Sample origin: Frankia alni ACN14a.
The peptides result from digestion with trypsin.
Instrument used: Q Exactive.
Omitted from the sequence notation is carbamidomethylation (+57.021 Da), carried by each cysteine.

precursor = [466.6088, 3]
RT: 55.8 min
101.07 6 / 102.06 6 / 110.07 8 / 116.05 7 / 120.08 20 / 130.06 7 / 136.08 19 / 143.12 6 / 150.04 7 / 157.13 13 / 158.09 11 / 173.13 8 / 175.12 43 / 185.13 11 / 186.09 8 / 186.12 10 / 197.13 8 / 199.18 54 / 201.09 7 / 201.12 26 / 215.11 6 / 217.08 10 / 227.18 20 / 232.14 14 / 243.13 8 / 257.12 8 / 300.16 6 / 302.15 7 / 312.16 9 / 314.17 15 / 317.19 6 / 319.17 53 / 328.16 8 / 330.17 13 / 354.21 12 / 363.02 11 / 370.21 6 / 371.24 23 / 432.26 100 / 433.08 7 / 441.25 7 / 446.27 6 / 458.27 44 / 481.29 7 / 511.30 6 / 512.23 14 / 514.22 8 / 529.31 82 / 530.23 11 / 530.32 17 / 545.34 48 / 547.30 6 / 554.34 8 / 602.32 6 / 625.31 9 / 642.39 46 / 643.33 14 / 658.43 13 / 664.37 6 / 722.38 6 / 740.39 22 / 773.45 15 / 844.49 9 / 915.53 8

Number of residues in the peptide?
15 amino acid residues.

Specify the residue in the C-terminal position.
That is arginine (R).

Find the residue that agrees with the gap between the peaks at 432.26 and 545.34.
Taking the difference yields 113.08, in agreement with leucine or isoleucine (L/I), residue mass 113.08.

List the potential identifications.
LIGAGAAADLLLSGR
How sure: 0.99

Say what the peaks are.
y1-NH3 at 158.09, y1 at 175.12, GAG internal at 186.09, a2 at 199.18, y2-NH3 at 215.11, b2 at 227.18, y2 at 232.14, GAGA internal at 257.12, y3-NH3 at 302.15, y3 at 319.17, y4 at 432.26, y9^2 at 458.27, y5 at 545.34, b7 at 554.34, y6 at 658.43, b9-H2O at 722.38, b9 at 740.39, y7 at 773.45, y8 at 844.49, y9 at 915.53
Another precursor seems to contribute: ISELEAILASPVR (3+), giving b2 at 201.12, b3 at 330.17, y3 at 371.24, y5 at 529.31, y6 at 642.39, b6 at 643.33